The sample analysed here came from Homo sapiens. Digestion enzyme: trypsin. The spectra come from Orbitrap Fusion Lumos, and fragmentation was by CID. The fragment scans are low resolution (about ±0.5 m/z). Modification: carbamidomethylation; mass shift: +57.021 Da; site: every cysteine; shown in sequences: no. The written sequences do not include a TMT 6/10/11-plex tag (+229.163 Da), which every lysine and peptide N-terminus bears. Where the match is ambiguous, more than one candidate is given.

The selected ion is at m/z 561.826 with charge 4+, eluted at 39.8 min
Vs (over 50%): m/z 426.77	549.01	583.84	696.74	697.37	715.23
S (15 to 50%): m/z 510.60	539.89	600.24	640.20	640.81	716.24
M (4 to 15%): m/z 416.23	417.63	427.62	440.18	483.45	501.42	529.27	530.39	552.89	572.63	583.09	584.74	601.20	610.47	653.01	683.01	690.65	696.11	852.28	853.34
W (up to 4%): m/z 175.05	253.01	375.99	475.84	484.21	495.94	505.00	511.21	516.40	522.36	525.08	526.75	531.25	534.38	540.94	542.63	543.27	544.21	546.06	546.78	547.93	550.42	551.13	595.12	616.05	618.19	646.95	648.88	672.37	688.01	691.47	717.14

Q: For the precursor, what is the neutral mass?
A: In daltons, 2243.275, from (m/z − 1.00728) × 4.

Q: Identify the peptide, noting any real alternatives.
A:
  YKEATDLLHDALQIR, secure

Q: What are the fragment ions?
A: 416.23 -> y3, 426.77 -> y7^2, 510.60 -> b9^3, 511.21 -> y4-H2O, 529.27 -> y4, 530.39 -> y4 iso1, 539.89 -> y9^2, 549.01 -> b10^3, 572.63 -> b11^3, 583.84 -> b6^2, 600.24 -> y5, 601.20 -> y5 iso1, 640.20 -> b7^2, 653.01 -> b13^3, 696.74 -> b8^2, 715.23 -> y6, 716.24 -> y6 iso1, 852.28 -> y7, 853.34 -> y7 iso1

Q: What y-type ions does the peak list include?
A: y3, y4, y5, y6, y7 and y9.

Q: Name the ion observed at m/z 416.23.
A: The peak at m/z 416.23 is the ion y3, which here means the last 3 residues (QIR), charge 1+.